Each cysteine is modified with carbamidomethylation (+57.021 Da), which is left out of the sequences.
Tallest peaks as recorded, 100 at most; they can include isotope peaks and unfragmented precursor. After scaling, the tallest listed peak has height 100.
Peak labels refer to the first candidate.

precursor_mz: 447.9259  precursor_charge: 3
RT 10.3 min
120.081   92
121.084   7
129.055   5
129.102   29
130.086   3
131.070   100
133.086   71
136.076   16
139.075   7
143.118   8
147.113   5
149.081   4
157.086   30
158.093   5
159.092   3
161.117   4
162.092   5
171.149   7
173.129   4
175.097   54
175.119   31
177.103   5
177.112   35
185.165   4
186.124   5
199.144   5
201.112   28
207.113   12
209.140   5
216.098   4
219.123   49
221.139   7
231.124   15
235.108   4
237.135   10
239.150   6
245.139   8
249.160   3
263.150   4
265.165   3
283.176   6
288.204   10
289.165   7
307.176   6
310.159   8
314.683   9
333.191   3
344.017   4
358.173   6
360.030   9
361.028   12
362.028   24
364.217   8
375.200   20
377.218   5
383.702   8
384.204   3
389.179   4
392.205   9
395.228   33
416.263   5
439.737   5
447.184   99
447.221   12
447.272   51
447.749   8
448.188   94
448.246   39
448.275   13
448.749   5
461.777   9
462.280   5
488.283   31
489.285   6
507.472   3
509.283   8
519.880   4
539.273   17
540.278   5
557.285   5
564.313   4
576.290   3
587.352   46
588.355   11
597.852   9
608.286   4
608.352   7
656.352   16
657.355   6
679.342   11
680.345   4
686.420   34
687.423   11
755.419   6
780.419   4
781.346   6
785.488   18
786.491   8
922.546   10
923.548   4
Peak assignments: 120.081 is Imm-F; 121.084 is Imm-F isotope; 158.093 is y1-NH3; 175.119 is y1; 207.113 is a2; 235.108 is b2; 358.173 is y3-NH3; 375.200 is y3; 461.777 is y8++; 462.280 is y8++ isotope; 488.283 is y4; 489.285 is y4 isotope; 539.273 is b5-H2O; 540.278 is b5-H2O isotope; 557.285 is b5; 587.352 is y5; 588.355 is y5 isotope; 597.852 is y11++; 656.352 is b6; 657.355 is b6 isotope; 686.420 is y6; 687.423 is y6 isotope; 755.419 is b7; 785.488 is y7; 786.491 is y7 isotope; 922.546 is y8; 923.548 is y8 isotope
Rank 1: FSGKHVVVIAER (prob. 99%)
Modifications: none; Chemical formula: C61H100N18O16; Precursor mass error: -0.4 ppm; Explained intensity: 28%; Bond coverage: 9 of 11; Measured neutral mass: 1340.756 Da

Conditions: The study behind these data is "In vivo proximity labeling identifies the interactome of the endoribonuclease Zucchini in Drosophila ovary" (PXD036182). In terms of species, the sample is from Drosophila melanogaster. Recorded for this sample: material: ovary; genotype: transgenic Zucchini-TurboID; treatment: bait: Zucchini-TurboID; extract: streptavidin-enriched biotinylated peptides. Enzyme: trypsin. Acquired on Orbitrap Eclipse with HCD.